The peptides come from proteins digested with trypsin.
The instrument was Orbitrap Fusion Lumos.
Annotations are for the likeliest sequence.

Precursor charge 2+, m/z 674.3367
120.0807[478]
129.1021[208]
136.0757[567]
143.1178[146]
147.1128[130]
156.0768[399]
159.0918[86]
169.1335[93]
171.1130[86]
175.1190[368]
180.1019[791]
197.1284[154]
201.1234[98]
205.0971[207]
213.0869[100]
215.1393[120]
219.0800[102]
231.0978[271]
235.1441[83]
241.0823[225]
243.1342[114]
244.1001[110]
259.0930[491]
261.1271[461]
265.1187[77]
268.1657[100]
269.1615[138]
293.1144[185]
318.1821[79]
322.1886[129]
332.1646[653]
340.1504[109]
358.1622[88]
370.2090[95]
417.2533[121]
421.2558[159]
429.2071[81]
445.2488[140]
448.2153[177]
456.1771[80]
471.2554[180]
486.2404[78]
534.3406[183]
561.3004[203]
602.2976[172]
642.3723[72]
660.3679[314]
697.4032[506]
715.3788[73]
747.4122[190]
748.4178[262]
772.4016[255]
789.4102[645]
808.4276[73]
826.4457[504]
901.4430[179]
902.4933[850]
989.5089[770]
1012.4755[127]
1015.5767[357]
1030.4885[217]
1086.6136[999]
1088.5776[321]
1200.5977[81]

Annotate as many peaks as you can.
120.0807 imm F, 156.0768 y1+, 205.0971 b2+, 269.1615 y2+, 318.1821 b3+, 370.2090 y3+, 471.2554 y4+, 602.2976 y5+, 715.3788 y6+, 772.4016 y7+, 901.4430 y8+, 1012.4755 y9-H2O+, 1030.4885 y9+, 1200.5977 y11+

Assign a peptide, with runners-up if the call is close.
{"FGIEEGLMTTIH": 0.99}

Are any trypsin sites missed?
Missed sites: 0.